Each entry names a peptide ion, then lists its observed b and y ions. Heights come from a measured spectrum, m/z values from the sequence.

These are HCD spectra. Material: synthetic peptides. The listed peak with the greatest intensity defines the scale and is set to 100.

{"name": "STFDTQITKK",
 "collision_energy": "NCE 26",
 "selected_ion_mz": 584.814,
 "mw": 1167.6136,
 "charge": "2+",
 "mz_values": [490.774, 980.541, 833.473, 189.087, 718.446, 541.298, 376.255, 147.113, 451.182, 617.398, 275.208, 489.340, 680.289, 793.373, 359.727, 417.240, 552.230, 894.420, 336.155, 1022.515],
 "intensity_values": [100, 71, 53, 40, 33, 30, 18, 11, 10, 10, 9, 8, 5, 5, 4, 3, 3, 2, 1, 1],
 "ann": ["y8++", "y8+", "y7+", "b2+", "y6+", "y9++", "y3+", "y1+", "b4+", "y5+", "y2+", "y4+", "b6+", "b7+", "y6++", "y7++", "b5+", "b8+", "b3+", "b9+"]}

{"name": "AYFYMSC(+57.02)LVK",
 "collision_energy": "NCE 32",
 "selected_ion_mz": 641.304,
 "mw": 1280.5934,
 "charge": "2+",
 "mz_values": [900.432, 235.108, 737.368, 1047.500, 606.328, 382.176, 147.113, 519.296, 246.181, 359.265, 450.720, 545.239, 1210.563],
 "intensity_values": [100, 91, 91, 81, 49, 23, 18, 16, 12, 9, 2, 2, 1],
 "ann": ["y7+", "b2+", "y6+", "y8+", "y5+", "b3+", "y1+", "y4+", "y2+", "y3+", "y7++", "b4+", "y9+"]}

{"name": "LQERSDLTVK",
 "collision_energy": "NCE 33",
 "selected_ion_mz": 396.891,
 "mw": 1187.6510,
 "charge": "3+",
 "mz_values": [147.113, 538.291, 729.353, 246.181, 474.261, 347.229, 460.313, 242.150, 409.740, 842.437, 365.180, 662.372, 943.484, 575.340, 818.473, 472.246, 521.780],
 "intensity_values": [100, 53, 41, 36, 33, 12, 12, 7, 6, 5, 4, 4, 3, 2, 2, 1, 1],
 "ann": ["y1+", "y9++", "b6+", "y2+", "y8++", "y3+", "y4+", "b2+", "y7++", "b7+", "b6++", "y6+", "b8+", "y5+", "y7+", "b8++", "b9++"]}

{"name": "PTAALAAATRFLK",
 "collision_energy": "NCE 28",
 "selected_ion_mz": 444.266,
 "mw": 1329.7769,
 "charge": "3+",
 "mz_values": [617.369, 566.846, 806.488, 531.327, 877.525, 199.108, 735.451, 495.808, 439.266, 147.113, 341.182, 664.414, 403.748, 454.266, 462.767, 525.303, 536.301, 270.145, 368.229, 990.609, 260.197, 407.265, 563.366, 596.340, 1061.647],
 "intensity_values": [100, 86, 33, 32, 32, 26, 26, 25, 21, 19, 16, 16, 14, 14, 14, 12, 9, 7, 7, 7, 4, 4, 4, 4, 4],
 "ann": ["y12++", "y11++", "y7+", "y10++", "y8+", "b2+", "y6+", "y9++", "y8++", "y1+", "b4+", "y5+", "y7++", "b5+", "b10++", "b6+", "b11++", "b3+", "y6++", "y9+", "y2+", "y3+", "y4+", "b7+", "y10+"]}

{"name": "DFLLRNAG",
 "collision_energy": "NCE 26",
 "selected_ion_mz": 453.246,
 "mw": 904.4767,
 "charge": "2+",
 "mz_values": [643.389, 530.305, 263.103, 417.220, 322.198, 376.187, 759.415, 415.730, 645.372, 147.076, 261.119, 380.211, 395.732],
 "intensity_values": [100, 86, 66, 30, 16, 16, 6, 5, 4, 3, 3, 3, 2],
 "ann": ["y6+", "y5+", "b2+", "y4+", "y6++", "b3+", "b6+", "b7++", "b5+", "y2+", "y3+", "b6++", "y7++"]}

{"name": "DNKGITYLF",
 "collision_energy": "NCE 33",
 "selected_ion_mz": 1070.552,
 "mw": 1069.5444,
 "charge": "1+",
 "mz_values": [415.194, 528.278, 358.172, 792.389, 629.325, 230.077, 905.473, 841.482, 279.170, 955.525, 166.086, 442.234],
 "intensity_values": [100, 58, 27, 25, 18, 14, 14, 11, 10, 6, 3, 2],
 "ann": ["b4+", "b5+", "b3+", "b7+", "b6+", "b2+", "b8+", "y7+", "y2+", "y8+", "y1+", "y3+"]}

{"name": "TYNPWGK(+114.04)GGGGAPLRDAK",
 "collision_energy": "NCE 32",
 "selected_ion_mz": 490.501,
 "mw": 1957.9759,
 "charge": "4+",
 "mz_values": [699.415, 218.150, 499.773, 649.352, 527.615, 350.211, 265.118, 742.392, 790.918, 147.113, 998.538, 620.841, 471.262, 602.362, 414.240, 379.161, 884.495, 442.751, 770.452, 941.516, 495.264, 489.278, 565.629],
 "intensity_values": [100, 76, 66, 60, 52, 47, 43, 41, 39, 36, 30, 29, 20, 16, 14, 13, 10, 9, 8, 7, 6, 5, 5],
 "ann": ["y6+", "y2+", "y11++", "y13++", "y15+++", "y6++", "b2+", "y14++", "y15++", "y1+", "y11+", "y12++", "y10++", "y5+", "y8++", "b3+", "y9+", "y9++", "y7+", "y10+", "y14+++", "y4+", "y16+++"]}

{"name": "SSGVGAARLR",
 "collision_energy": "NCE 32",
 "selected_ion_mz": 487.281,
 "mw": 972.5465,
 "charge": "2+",
 "mz_values": [643.400, 175.119, 400.248, 232.093, 443.764, 686.358, 175.071, 322.204, 371.738, 331.161, 288.203, 586.378, 515.341, 742.468, 293.693, 459.220],
 "intensity_values": [100, 89, 76, 67, 59, 35, 33, 22, 22, 20, 15, 13, 11, 7, 4, 4],
 "ann": ["y6+", "y1+", "y8++", "b3+", "y9++", "b8+", "b2+", "y6++", "y7++", "b4+", "y2+", "y5+", "y4+", "y7+", "y5++", "b6+"]}

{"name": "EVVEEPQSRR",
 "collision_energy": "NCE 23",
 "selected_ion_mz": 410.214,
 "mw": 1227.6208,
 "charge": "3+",
 "mz_values": [451.228, 500.762, 386.707, 322.185, 229.118, 550.296],
 "intensity_values": [100, 79, 30, 18, 8, 2],
 "ann": ["y7++", "y8++", "y6++", "y5++", "b2+", "y9++"]}

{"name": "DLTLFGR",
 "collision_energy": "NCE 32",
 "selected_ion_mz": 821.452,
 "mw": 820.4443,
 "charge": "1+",
 "mz_values": [706.425, 175.119, 330.166, 443.250, 232.140, 492.293, 229.118, 379.209],
 "intensity_values": [100, 26, 18, 8, 6, 6, 5, 5],
 "ann": ["y6+", "y1+", "b3+", "b4+", "y2+", "y4+", "b2+", "y3+"]}